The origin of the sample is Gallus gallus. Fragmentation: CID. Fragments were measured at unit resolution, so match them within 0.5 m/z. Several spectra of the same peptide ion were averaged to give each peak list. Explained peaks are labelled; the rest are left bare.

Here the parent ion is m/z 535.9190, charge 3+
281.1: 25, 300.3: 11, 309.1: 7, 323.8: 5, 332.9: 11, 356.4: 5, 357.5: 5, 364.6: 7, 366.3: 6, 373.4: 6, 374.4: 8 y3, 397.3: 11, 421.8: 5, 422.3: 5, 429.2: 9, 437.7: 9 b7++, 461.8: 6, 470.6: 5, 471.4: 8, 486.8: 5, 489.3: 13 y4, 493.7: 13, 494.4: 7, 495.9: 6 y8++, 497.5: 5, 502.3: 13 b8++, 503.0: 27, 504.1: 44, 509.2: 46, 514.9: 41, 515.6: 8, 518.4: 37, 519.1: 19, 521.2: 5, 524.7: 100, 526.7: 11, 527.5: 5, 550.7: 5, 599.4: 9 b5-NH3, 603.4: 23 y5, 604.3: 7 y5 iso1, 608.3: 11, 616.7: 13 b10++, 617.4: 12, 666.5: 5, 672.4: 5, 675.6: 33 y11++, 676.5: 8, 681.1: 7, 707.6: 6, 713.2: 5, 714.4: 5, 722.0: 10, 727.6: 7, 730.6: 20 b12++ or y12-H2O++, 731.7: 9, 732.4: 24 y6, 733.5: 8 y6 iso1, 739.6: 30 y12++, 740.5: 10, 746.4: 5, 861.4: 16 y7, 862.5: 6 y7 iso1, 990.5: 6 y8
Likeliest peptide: KKPM(+15.99)DEEENDQVK
Conf.: very high, 99%
Theoretical neutral mass: 1604.7352 Da | From protein: Vitellogenin-2 (VTG2, P02845) | Residues: 1147-1159 | Taxon: Gallus gallus | Residues whose order the peaks leave open: P3-D5, Q11-K13